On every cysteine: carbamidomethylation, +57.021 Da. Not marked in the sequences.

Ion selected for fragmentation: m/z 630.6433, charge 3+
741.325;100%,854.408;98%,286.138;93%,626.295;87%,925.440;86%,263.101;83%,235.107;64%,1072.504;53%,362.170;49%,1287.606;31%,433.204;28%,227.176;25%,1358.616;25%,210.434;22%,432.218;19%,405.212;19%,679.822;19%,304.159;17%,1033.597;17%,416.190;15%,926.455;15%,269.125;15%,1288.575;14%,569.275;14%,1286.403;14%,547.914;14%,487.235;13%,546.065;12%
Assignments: 304.159 -> y2 +ER | 432.218 -> y3 +Q | 569.275 -> y4 +H | 626.295 -> y5 +G | 741.325 -> y6 +D | 854.408 -> y7 +I | 925.440 -> y8 +A | 1072.504 -> y9 +F | 1287.606 -> y12 +GGT | 679.822 -> y13^2+ +A | 286.138 -> b3 +AVD | 433.204 -> b4 +F | 405.212 -> a4 | 235.107 -> DF-CO internal | 263.101 -> DF internal | 362.170 -> VDF internal
Shortlist:
1. AVDFVAGGTFAIDGHQER (99%)
Mods: none
Explained intensity: 81%
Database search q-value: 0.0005
Observed mass: 1888.908 Da
Stretches of unproven order: A1-D3, G7-T9, E17-R18

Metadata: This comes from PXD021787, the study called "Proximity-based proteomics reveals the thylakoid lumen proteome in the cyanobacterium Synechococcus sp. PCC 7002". The study covers Synechococcus sp. and Picosynechococcus sp. PCC 7002. APEX2 proximity labelling was used to map the thylakoid lumen proteome of the cyanobacterium Synechococcus sp. PCC 7002. Biotinylated proteins from cells expressing lumen-targeted PsbU-APEX2 were compared with those from cells expressing cytoplasmic GFP-APEX2 (two independent samples each) by label-free proteomics. Recorded for this sample: strain: PCC 7002; material: cells; medium: A+ medium, 37 °C, continuous light; treatment: biotin-phenol 2.5 mM 30 min then H2O2 10 mM 1 min (APEX2 labelling); extract: streptavidin enrichment of biotinylated proteins, on-bead trypsin digest. The digestion used trypsin. Spectra were acquired on Q Exactive HF-X. Peaks come from MaxQuant's processed lists, in which most multiply charged fragments are given as 1+.